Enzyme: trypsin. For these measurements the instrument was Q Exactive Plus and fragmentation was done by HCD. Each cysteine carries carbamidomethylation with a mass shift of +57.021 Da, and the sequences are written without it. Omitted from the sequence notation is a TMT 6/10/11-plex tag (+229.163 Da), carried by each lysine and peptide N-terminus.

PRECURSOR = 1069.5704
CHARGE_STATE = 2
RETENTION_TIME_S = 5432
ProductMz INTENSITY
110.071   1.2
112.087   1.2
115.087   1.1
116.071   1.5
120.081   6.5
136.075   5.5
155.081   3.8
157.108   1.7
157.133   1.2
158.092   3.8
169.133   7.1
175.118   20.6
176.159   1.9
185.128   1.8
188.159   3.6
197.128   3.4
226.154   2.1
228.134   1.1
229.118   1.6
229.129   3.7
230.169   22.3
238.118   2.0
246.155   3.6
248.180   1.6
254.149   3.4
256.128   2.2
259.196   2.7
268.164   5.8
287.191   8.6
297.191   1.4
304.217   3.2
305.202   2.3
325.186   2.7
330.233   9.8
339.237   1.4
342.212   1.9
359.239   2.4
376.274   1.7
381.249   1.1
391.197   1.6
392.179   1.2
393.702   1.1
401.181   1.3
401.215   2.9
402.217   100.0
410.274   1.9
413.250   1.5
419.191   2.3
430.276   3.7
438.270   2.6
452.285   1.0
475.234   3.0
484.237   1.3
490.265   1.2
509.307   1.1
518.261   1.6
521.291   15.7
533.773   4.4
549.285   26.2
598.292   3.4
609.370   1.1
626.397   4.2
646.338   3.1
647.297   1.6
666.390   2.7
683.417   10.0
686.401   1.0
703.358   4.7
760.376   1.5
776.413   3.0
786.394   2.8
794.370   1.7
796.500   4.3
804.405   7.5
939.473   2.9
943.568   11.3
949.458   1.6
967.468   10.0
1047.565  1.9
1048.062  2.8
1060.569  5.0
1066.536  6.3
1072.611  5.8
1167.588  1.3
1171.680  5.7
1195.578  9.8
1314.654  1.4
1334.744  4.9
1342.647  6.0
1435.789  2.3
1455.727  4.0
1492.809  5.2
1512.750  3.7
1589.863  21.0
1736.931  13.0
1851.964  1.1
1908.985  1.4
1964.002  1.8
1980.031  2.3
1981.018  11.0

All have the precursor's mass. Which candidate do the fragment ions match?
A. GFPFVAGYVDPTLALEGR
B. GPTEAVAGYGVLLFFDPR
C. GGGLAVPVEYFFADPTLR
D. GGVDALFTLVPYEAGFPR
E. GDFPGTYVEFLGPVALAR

Option E.

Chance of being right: 99%
Peaks accounted for:
112.09	imm. R-17
120.08	imm. F
136.08	imm. Y
155.08	int(PG)
157.11	y(1)-18
157.13	int(AL-28)
158.09	y(1)-17
169.13	int(PV-28)
175.12	y(1)
185.13	int(AL)
197.13	int(PV)
229.12	int(VE)
229.13	y(2)-17
230.17	tag ion
238.12	int(PGT-18)
246.16	y(2)
254.15	int(GPV)
256.13	int(PGT)
259.20	a(1)
268.16	int(LGP)
287.19	b(1)
325.19	int(GPVA)
342.21	y(3)-17
359.24	y(3)
381.25	int(PVAL)
392.18	int(YVE)
402.22	b(2)
413.25	y(4)-17
419.19	int(PGTY)
430.28	y(4)
452.29	int(PVALA)
518.26	int(PGTYV)
521.29	a(3)
549.29	b(3)
609.37	y(6)-17
626.40	y(6)
646.34	b(4)
647.30	int(PGTYVE)
666.39	y(7)-17
683.42	y(7)
703.36	b(5)
776.41	a(6)
786.39	b(6)-18
796.50	y(8)
804.41	b(6)
939.47	a(7)
943.57	y(9)
949.46	b(7)-18
967.47	b(7)
1060.57	parent-18(2+)
1066.54	b(8)
1072.61	y(10)
1167.59	a(9)
1171.68	y(11)
1195.58	b(9)
1314.65	a(10)
1334.74	y(12)
1342.65	b(10)
1435.79	y(13)
1455.73	b(11)
1492.81	y(14)
1512.75	b(12)
1589.86	y(15)
1736.93	y(16)
1851.96	y(17)